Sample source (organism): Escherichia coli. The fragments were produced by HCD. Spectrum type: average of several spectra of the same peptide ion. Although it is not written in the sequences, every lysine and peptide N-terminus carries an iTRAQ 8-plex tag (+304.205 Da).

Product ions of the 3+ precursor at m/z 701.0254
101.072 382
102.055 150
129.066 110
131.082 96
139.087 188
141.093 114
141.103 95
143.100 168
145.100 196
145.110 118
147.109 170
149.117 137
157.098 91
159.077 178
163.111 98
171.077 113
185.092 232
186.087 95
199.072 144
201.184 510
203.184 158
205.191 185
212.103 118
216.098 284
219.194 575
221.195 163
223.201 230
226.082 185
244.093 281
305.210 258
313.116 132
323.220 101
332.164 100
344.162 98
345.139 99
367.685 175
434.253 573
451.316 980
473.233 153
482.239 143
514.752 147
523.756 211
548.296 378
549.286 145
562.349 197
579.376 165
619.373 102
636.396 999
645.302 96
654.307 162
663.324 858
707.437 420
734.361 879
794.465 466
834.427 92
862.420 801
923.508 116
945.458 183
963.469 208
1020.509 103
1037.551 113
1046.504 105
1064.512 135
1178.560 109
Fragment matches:
y1 +K	451.316
y2 +Q	579.376
y3 +G	636.396
y4 +A	707.437
y5 +S	794.465
y6 +E	923.508
y7 +N	1037.551
b1 +E	434.253
b2 +N	548.296
b3 +N[Deamidated]	663.324
b4 +A	734.361
b5 +Q	862.420
b6 +T	963.469
b7 +T	1064.512
b8 +N	1178.560
y2-17	562.349
y3-17	619.373
b6-18	945.458
b7-18	1046.504
a5	834.427
internal-AG	129.066
internal-SA-28	131.082
internal-SA	159.077
internal-GQ	186.087
internal-TN	216.098
internal-NE-18	226.082
internal-NE	244.093
internal-TNE	345.139
Q immonium	101.072
E immonium	102.055
cleaved tag	305.210
Peptide candidates:
- ENN[Deamidated]AQTTNESAGQK, toss-up, 55%
- EN[Deamidated]NAQTTNESAGQK, toss-up, 40%
Same sequence; the site is what is uncertain.
Protein: Osmotically-inducible protein Y (osmY, P0AFH8)
Residues: 29-42